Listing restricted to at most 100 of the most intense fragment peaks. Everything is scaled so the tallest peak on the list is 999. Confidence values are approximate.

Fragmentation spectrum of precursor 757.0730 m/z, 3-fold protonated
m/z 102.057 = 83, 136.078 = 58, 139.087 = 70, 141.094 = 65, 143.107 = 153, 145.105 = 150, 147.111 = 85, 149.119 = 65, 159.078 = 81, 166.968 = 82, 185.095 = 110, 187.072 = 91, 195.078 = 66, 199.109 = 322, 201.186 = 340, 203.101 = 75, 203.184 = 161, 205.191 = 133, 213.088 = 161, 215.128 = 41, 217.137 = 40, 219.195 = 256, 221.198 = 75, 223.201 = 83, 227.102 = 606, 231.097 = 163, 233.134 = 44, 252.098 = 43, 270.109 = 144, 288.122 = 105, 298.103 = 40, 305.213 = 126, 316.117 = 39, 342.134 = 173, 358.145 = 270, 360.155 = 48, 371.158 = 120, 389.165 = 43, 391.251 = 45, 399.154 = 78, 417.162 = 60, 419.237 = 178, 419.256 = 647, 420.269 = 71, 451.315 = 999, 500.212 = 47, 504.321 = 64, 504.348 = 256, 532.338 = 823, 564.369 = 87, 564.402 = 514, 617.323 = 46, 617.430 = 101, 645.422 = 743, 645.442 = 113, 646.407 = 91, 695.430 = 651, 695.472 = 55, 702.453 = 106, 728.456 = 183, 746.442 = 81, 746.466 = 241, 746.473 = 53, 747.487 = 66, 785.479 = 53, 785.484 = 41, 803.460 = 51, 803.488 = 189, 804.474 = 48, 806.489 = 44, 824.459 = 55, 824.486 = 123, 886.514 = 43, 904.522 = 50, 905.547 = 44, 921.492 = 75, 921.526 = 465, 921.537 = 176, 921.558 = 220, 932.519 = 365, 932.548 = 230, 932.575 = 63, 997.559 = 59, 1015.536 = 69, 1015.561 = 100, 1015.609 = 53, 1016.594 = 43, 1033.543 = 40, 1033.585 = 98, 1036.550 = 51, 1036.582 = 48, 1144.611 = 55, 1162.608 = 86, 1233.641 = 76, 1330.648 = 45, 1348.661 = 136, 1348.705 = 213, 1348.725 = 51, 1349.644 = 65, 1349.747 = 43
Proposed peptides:
* (itraq8)-NLLTGETEADPEMIK(itraq8) [99%]
Modified residues: an iTRAQ 8-plex tag on the N-terminus and an iTRAQ 8-plex tag on K15
Backbone bonds with an ion: 14 of 14
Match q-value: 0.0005
Protein: CLPTM1 regulator of GABA type A receptor forward trafficking (CLPTM1, A0ABI7Y3C9)
Organism: Felis catus
Measured neutral mass: 2268.197 Da
Order taken from the database: none
Ion assignments: int GE at 187.07 | int PE-CO at 199.11 | int ET-CO at 203.10 | int DP at 213.09 | int PE at 227.10 | int ET at 231.10 | intact tag at 305.21 | int PEM at 358.15 | int TGET at 389.17 | int GETE at 417.16 | b(1) at 419.26 | y(1) at 451.32 | a(2) at 504.35 | b(2) at 532.34 | y(2) at 564.40 | a(3) at 617.43 | b(3) at 645.42 | y(3) at 695.43 | b(4)-H2O at 728.46 | b(4) at 746.47 | b(5)-H2O at 785.48 | b(5) at 803.49 | y(4)-H2O at 806.49 | y(4) at 824.49 | y(5)-NH3 at 904.52 | y(5) at 921.54 | b(6) at 932.55 | b(7)-H2O at 1015.56 | b(7) at 1033.59 | y(6) at 1036.55 | b(8)-H2O at 1144.61 | b(8) at 1162.61 | b(9) at 1233.64 | b(10) at 1348.71

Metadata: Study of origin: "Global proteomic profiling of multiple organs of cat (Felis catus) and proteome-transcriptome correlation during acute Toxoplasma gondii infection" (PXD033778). Taxonomy: Felis catus. The sample: time: 7 days post-infection. Enzyme: trypsin. Analysis was carried out on TripleTOF 5600.